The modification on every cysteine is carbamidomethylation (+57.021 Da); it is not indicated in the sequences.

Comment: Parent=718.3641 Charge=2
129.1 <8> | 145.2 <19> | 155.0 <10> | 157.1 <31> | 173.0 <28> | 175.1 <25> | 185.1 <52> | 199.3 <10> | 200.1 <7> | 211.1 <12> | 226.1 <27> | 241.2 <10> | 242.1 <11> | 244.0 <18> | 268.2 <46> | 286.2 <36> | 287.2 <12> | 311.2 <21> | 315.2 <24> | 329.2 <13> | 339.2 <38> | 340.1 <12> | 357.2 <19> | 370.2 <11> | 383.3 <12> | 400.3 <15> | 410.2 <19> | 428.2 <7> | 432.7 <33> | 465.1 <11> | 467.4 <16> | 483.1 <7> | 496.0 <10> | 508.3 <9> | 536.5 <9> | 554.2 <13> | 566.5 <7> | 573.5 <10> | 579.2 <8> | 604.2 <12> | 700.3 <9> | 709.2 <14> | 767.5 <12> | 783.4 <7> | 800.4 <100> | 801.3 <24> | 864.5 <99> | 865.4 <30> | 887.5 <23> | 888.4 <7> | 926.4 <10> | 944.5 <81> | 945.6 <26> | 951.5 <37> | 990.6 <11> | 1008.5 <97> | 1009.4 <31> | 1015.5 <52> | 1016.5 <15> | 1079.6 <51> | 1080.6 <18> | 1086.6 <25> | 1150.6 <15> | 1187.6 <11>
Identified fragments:
864.5 → y8
1008.5 → y10
185.1 → b2
1079.6 → y11
268.2 → b3-H2O
339.2 → b4-H2O
951.5 → y9
286.2 → b3
432.7 → y8^2
1009.4 → y10 M+1
157.1 → a2 or y1-H2O
865.4 → y8 M+1
175.1 → y1
357.2 → b4
410.2 → b5-H2O
1080.6 → y11 M+1
467.4 → b6-H2O or y9-H2O^2
400.3 → a5
1150.6 → y12
709.2 → parent-H2O^2
554.2 → b7-H2O
329.2 → a4
767.5 → y7
496.0 → y10-H2O^2
508.3 → y4
579.2 → y5
428.2 → b5
Best hit: LATAAGSPSTAM(+15.99)SVR (confident, 99%)
Formula: C58H102N18O22S; Calculated mass: 1434.7137 Da; Precursor error: -0.0 ppm; Explained intensity: 53%; Cleavages seen: 10 of 14; Observed mass: 1434.714 Da

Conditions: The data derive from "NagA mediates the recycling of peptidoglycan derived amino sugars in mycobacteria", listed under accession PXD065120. The sample material stems from Mycolicibacterium smegmatis. The sample: material: whole cells; medium: Middlebrook 7H9; time: mid-exponential phase (OD600 0.8); genotype: nagA deletion mutant. The proteins had been digested by trypsin. The mass spectrometer was Orbitrap Fusion. Fragment masses are of low resolution, good to about 0.5 m/z.